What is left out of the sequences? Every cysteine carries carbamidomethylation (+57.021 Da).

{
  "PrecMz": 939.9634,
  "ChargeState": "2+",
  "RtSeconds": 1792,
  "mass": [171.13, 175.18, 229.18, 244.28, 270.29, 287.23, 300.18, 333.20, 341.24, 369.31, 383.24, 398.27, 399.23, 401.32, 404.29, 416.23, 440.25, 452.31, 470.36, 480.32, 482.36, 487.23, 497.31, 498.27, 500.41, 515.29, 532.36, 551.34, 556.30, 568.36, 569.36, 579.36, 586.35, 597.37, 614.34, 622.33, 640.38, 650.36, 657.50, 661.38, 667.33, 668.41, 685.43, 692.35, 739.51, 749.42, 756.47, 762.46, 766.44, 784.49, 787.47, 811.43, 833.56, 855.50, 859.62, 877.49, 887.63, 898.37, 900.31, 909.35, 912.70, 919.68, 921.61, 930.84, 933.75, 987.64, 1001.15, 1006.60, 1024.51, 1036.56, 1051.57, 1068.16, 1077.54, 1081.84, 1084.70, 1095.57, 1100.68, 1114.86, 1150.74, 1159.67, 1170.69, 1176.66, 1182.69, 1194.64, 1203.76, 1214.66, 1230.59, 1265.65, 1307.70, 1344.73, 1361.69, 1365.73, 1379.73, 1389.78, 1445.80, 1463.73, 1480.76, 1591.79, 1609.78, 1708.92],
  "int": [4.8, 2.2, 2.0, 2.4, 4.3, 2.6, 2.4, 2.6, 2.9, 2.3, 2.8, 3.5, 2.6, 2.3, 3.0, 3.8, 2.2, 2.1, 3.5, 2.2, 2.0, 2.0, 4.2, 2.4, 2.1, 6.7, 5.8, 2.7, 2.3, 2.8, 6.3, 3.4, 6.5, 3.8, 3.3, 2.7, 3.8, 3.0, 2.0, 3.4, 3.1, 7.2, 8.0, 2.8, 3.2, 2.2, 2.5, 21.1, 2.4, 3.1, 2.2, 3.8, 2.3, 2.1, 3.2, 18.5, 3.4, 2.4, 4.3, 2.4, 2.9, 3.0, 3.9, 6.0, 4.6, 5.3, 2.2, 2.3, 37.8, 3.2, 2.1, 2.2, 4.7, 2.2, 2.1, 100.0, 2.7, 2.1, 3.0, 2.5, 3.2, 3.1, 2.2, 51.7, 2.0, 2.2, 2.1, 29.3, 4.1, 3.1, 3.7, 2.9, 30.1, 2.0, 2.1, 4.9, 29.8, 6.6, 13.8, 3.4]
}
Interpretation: VAVETNAVAFDTEQAGTR - 0.99
Elemental formula: C79H127N23O30
Calculated monoisotopic mass: 1877.9119 Da
Precursor error: +0.2 ppm
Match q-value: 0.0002
Residues the ladder does not order: V1-A2, G16-T17
Labelled peaks: b2 = 171.13, y1 = 175.18, b3 = 270.29, y3 = 333.20, y4 = 404.29, b5-H2O = 482.36, b5 = 500.41, y5-NH3 = 515.29, y5 = 532.36, a6 = 586.35, b6-NH3 = 597.37, b6 = 614.34, a7 = 657.50, y6 = 661.38, b7-H2O = 667.33, b7-NH3 = 668.41, b7 = 685.43, a8 = 756.47, y7 = 762.46, b8-H2O = 766.44, b8 = 784.49, b9 = 855.50, y8 = 877.49, y9-H2O = 1006.60, y9 = 1024.51, y10-H2O = 1077.54, y10 = 1095.57, b11-NH3 = 1100.68, y11-H2O = 1176.66, y11 = 1194.64, y12 = 1265.65, y13-H2O = 1361.69, y13 = 1379.73, y14-NH3 = 1463.73, y14 = 1480.76, y15-H2O = 1591.79, y15 = 1609.78, y16 = 1708.92

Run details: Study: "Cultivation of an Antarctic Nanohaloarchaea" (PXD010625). Experimental condition: run type: fraction series; organism: Candidatus Nanohaloarchaeum antarcticus with Halorubrum lacusprofundi (enrichment co-culture); material: cells (whole cell protein extract); extract: SDS-PAGE gel slice, in-gel trypsin digest; fraction: gel slice 52-95 kDa. Enzyme used for proteolysis: trypsin. Acquisition instrument: Orbitrap Fusion Lumos. Fragment masses are of low resolution, good to about 0.5 m/z.